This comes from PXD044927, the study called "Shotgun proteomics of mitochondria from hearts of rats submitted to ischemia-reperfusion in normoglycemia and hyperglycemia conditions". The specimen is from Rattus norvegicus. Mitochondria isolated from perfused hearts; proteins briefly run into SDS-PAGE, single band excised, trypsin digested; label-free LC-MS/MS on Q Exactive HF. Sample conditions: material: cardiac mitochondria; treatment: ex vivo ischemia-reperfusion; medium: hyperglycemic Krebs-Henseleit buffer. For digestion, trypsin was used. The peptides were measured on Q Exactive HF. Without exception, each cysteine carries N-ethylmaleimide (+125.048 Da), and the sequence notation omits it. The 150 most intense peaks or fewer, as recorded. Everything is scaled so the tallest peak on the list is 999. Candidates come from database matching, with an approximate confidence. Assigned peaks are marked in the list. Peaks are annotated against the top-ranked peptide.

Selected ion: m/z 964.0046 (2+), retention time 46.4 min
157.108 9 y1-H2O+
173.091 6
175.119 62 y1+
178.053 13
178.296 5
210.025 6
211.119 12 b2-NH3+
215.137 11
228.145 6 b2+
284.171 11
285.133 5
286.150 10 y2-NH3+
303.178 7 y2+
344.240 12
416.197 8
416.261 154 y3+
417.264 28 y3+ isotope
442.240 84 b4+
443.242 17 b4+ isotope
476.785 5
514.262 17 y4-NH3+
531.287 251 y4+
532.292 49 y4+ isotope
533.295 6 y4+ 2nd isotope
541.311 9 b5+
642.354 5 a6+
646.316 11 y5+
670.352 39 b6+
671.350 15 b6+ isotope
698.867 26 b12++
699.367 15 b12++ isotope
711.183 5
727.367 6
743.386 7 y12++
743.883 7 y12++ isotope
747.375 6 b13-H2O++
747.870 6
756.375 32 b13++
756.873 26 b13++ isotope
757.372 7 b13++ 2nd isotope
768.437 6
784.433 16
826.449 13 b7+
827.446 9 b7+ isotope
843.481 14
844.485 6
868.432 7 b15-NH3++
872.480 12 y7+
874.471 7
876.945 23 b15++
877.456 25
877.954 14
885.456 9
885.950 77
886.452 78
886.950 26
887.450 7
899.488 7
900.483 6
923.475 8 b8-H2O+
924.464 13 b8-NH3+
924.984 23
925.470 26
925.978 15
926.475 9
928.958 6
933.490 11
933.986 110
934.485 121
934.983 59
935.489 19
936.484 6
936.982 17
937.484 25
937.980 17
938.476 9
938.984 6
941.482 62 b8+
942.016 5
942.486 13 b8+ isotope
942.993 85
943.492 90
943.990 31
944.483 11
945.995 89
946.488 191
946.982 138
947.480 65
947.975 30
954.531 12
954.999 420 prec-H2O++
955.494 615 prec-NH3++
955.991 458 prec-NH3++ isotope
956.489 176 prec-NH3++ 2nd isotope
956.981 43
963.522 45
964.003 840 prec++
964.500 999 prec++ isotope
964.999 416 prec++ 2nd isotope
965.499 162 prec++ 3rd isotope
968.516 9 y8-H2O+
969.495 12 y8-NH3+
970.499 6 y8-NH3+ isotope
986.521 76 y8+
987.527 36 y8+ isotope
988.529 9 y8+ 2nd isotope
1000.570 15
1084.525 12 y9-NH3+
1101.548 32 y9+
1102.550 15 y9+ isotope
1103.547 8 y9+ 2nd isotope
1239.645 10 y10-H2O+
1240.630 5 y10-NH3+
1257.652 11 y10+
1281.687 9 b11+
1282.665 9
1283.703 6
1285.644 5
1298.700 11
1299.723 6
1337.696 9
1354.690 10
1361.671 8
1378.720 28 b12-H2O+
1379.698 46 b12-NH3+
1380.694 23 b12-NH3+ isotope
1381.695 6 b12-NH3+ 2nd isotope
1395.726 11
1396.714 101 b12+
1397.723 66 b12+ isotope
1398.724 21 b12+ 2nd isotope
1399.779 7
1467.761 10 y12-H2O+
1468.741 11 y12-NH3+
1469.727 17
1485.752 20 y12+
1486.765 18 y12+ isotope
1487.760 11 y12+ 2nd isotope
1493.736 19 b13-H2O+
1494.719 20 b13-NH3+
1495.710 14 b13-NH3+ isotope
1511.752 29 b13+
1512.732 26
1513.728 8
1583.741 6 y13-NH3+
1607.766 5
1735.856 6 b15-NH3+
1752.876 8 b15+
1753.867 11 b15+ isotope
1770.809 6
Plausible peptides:
1. ARVDVERDNLIDDLQR [0.98]
Elemental formula: C79H135N27O29 | Calculated monoisotopic mass: 1925.9919 Da | Matched intensity: 76% | Backbone bonds with an ion: 12 of 15 | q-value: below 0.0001 | Organism: Rattus norvegicus | Precursor neutral mass: 1925.995 Da | Residues the ladder does not order: A1-R2, V3-D4